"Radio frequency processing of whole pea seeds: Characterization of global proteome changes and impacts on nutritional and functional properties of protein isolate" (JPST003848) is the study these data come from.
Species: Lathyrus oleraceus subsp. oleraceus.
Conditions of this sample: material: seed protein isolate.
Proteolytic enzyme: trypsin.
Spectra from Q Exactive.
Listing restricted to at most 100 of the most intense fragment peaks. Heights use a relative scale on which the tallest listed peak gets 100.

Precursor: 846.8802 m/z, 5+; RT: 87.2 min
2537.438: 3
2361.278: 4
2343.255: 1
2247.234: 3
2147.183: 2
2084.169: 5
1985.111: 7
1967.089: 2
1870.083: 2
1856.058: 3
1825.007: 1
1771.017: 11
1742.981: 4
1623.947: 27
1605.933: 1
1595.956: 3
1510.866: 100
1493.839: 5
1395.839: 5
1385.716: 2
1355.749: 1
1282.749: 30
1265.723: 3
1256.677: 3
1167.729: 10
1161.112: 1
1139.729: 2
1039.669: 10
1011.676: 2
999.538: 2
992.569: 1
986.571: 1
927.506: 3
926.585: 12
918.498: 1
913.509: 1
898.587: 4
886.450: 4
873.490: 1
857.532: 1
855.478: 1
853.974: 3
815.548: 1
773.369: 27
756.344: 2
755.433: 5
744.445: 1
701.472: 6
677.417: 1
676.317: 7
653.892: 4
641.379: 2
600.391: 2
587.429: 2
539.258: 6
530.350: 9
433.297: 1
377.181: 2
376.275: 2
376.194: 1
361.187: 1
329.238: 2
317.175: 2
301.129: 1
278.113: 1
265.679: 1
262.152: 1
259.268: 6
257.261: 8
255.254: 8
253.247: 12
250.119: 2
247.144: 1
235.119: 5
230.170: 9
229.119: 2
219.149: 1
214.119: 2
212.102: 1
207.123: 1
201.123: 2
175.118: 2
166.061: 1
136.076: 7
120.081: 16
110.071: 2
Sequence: (+229.16)-K(+229.16)NPQLQDLDIFVNYVEIK(+229.16)EGSLLLPHYNSR - high
Mods: a TMT 6/10/11-plex tag on the N-terminus, a TMT 6/10/11-plex tag on K1 and a TMT 6/10/11-plex tag on K18
Theoretical neutral mass: 4229.3457 Da
Intensity explained: 82%
Bond coverage: 26 of 29
Observed mass: 4229.365 Da
Explained peaks: immonium H (110.071), immonium F (120.081), immonium Y (136.076), y1 (175.118), internal SL (201.123), internal PH-CO (207.123), internal NP (212.102), internal VN (214.119), internal FV-CO (219.149), internal DL (229.119), cleaved tag (230.170), internal PH (235.119), internal FV (247.144), internal NY-CO (250.119), y2 (262.152), internal NY (278.113), internal HY (301.129), internal FVN (361.187), y3 (376.194), internal VNY (377.181), y4 (539.258), b1 (587.429), internal EIK(+229.16) (600.391), y5 (676.317), b2 (701.472), y6-NH3 (756.344), y6 (773.369), y7 (886.450), a4 (898.587), b4 (926.585), b13 2+ (992.569), y8 (999.538), a5 (1011.676), b5 (1039.669), a6 (1139.729), b6 (1167.729), y11 (1256.677), b7-NH3 (1265.723), b7 (1282.749), y12 (1385.716), b8 (1395.839), b9-NH3 (1493.839), b9 (1510.866), a10 (1595.956), b10-H2O (1605.933), b10 (1623.947), y13 (1742.981), b11 (1771.017), y14 (1856.058), b12 (1870.083), b13-NH3 (1967.089), y15 (1985.111), y16 (2084.169), b14 (2147.183), y17 (2247.234), y18-H2O (2343.255), y18 (2361.278)